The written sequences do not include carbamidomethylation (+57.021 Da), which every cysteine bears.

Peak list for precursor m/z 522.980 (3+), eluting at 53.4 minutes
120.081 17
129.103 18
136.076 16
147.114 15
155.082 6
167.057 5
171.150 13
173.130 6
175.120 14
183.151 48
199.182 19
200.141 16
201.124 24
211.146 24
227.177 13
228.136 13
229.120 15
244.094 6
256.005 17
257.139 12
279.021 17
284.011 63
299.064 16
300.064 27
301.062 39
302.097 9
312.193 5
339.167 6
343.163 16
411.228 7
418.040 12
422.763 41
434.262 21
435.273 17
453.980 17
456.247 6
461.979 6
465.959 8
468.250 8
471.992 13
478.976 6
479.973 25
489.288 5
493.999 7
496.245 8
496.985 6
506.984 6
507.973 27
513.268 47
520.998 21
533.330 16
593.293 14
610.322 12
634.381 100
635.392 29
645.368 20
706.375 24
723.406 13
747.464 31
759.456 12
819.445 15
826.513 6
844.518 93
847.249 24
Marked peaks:
y1	147.114
y4	434.262
y5	533.330
y6	634.381
y7	747.464
y8	844.518
y8^2	422.763
b2	229.120
b3	343.163
b4	456.247
b5	513.268
b6	610.322
b7	723.406
y1-H2O	129.103
y8-H2O	826.513
b5-NH3	496.245
b6-NH3	593.293
b7-NH3	706.375
a2	201.124
int GP	155.082
int PL-CO	183.151
int NI-CO	200.141
int PL	211.146
int NI	228.136
int EN	244.094
int PIT	312.193
Assignment: VENIGPLPITVSSLK
Estimated confidence: 99%
Formula: C71H123N17O22
Calculated monoisotopic mass: 1565.9029 Da
Taxon: Homo sapiens
Precursor neutral mass: 1565.918 Da

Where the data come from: Sample species: Homo sapiens. Proteins were digested with trypsin. For these spectra the fragmentation method was HCD.